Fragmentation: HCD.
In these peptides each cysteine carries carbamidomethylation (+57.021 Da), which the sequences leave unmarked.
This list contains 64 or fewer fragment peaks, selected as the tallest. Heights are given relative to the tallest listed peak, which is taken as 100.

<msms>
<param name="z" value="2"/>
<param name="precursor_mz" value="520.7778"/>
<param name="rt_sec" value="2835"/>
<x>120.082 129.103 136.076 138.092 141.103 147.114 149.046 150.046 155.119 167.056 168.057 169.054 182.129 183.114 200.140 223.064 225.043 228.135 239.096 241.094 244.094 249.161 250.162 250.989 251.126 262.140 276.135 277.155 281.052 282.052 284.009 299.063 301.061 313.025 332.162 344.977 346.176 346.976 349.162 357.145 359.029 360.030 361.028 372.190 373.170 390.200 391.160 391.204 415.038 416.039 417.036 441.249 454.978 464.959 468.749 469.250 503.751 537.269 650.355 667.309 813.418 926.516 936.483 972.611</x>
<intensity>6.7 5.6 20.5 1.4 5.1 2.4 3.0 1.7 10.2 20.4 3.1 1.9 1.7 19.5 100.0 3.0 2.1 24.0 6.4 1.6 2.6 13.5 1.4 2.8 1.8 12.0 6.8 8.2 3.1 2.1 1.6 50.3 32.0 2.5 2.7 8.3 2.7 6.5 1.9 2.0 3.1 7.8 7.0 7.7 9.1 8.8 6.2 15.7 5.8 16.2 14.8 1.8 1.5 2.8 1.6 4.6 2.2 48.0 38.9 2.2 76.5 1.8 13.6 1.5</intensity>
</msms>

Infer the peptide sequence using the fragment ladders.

The uncharged mass of the precursor at m/z 520.7778 (2+) is 1039.541 Da.

Here is the y series, read from the C-terminus and starting from water plus a proton (19.018):
y1 147.114: +128.096 = K
y2 262.140: +115.026 = D
y3 390.200: +128.060 = Q
y4 537.269: +147.069 = F
y5 650.355: +113.086 = L/I
y6 813.418: +163.063 = Y
Step from the last y ion to MH+: 227.13 = a gap consistent with A + R, or L/I + N, or Q + V

The b series goes from the N-terminus, and its starting value is a proton (1.007):
b2 228.135: +227.128 = a gap consistent with A + R, or L/I + N, or Q + V
b3 391.204: +163.069 = Y

Partial sequence: {227.128}YLFQDK. L is written for L/I.

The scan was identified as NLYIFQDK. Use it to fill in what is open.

227.128 = NL (calculated 227.127)
Its calculated mass is 1039.534 Da, and the precursor gives 1039.541.

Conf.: almost certain, 99%
Peak annotations:
  200.140 a2
  813.418 y6
  537.269 y4
  650.355 y5
  228.135 b2
  136.076 Y immonium
  391.204 b3
  249.161 internal LY-CO
  262.140 y2
  373.170 y3-NH3
  390.200 y3
  277.155 internal LY
  372.190 y3-H2O
  276.135 internal FQ
  120.082 F immonium
  129.103 y1-H2O
  244.094 internal QD
  147.114 y1